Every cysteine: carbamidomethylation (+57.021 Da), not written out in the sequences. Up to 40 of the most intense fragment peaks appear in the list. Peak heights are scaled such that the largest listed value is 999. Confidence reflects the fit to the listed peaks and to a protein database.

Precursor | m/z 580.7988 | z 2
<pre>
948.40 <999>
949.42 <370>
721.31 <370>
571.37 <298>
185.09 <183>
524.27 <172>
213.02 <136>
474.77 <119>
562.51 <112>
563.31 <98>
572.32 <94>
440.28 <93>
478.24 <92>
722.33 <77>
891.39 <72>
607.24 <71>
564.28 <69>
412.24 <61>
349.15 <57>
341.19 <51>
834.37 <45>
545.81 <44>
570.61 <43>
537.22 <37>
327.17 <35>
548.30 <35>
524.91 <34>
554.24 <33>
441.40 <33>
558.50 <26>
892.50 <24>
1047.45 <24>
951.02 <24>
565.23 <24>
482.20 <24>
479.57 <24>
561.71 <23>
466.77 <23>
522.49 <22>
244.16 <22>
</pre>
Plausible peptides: {"IVGGINEESSR": "99%"}
Modifications: none; Error: -0.2 ppm; Matched intensity: 75%; Cleavages seen: 8 of 10; Protein match: UDP-N-acetyl-D-mannosaminuronic acid dehydrogenase (HNR31_001327, A0A7V9Z5R6); Taxon: Thermaerobacillus caldiproteolyticus
Ions assigned:
a2: 185.09
b2: 213.02
y2-H2O: 244.16
b4: 327.17
y3: 349.15
a5: 412.24
b5: 440.28
b5 iso1: 441.40
y9++: 474.77
y4: 478.24
y10++: 524.27
b6-NH3: 537.22
b6: 554.24
y5: 607.24
y6: 721.31
y6 iso1: 722.33
y7: 834.37
y8: 891.39
y8 iso1: 892.50
y9: 948.40
y9 iso1: 949.42
y10: 1047.45

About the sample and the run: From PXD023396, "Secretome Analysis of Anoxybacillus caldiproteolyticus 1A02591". organism=Thermaerobacillus caldiproteolyticus. Conditions of this sample: strain: 1A02591; material: culture supernatant (secretome); medium: casein medium (0.3% casein, 0.2% yeast extract, artificial seawater, pH 7.5); time: 12 h growth at 55°C; extract: TCA/acetone precipitated proteins, trypsin digest; genome: JAEILW000000000. The digestion used trypsin. Instrument and fragmentation method: LTQ Orbitrap Elite, CID. The fragment scans are low resolution (about ±0.5 m/z).